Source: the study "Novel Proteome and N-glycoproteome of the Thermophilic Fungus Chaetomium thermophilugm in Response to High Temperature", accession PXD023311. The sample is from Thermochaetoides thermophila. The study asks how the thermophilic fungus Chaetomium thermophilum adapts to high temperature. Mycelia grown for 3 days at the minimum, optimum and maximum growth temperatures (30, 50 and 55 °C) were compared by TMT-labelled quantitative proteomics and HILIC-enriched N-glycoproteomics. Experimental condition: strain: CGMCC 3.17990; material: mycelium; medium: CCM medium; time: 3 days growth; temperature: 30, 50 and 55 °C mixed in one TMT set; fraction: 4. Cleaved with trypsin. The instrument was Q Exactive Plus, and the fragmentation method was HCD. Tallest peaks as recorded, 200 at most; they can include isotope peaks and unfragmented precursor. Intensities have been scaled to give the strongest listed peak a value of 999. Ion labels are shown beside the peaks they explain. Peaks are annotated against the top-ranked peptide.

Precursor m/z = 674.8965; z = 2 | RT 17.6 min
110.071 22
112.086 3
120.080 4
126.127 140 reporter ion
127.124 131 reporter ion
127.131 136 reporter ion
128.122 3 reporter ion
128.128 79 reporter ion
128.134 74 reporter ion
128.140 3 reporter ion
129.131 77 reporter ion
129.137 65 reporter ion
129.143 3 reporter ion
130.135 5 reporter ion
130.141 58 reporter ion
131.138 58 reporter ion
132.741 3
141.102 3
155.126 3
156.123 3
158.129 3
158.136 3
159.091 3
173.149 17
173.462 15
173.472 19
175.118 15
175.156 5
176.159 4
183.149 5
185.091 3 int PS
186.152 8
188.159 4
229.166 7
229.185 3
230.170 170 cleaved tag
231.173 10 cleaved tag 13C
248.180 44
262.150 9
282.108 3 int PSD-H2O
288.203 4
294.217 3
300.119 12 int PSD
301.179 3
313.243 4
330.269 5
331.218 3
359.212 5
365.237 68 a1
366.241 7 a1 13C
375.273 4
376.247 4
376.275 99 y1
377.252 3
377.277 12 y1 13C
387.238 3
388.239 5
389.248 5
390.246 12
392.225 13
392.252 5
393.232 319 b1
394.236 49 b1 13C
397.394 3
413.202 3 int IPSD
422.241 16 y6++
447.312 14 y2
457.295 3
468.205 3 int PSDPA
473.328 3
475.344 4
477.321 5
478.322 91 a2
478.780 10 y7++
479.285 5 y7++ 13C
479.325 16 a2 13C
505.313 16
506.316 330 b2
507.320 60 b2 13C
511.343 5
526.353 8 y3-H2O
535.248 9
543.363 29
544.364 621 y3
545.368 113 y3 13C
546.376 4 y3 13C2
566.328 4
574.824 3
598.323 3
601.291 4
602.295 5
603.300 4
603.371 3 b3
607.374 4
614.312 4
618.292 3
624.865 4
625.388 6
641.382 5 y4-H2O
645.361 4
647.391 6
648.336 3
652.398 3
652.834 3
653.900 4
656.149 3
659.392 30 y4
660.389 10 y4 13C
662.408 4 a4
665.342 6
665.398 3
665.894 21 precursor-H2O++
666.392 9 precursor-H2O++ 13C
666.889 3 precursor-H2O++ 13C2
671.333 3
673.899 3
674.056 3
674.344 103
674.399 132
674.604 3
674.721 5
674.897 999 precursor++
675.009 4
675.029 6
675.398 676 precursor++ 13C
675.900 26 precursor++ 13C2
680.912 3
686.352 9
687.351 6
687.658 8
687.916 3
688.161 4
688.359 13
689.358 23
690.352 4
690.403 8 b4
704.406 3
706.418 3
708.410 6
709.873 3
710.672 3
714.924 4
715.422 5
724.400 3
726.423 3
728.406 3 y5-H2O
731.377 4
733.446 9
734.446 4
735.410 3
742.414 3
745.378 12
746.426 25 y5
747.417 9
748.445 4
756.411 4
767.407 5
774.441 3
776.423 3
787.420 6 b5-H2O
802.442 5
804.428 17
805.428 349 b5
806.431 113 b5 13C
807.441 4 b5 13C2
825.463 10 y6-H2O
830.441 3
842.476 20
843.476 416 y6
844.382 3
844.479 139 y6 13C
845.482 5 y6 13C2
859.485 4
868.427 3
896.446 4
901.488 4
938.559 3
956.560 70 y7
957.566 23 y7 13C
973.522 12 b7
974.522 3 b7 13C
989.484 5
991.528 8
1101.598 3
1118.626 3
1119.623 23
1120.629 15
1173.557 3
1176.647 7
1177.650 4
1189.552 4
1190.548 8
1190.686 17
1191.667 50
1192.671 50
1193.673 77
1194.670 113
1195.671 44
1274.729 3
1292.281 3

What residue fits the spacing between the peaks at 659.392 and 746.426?
Gap 87.034: serine (S), residue mass 87.032.

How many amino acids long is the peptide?
Number of residues: 8.

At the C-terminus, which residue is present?
Lysine, i.e. K.

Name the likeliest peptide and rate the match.
1. [TMT6plex]-YIPSDPAK[TMT6plex] | firm, 99%

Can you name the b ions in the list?
b1, b2, b3, b4, b5 and b7.

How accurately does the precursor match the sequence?
Compared with the calculated m/z (674.8975), the error amounts to -1.4 ppm.

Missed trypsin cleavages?
Zero missed sites.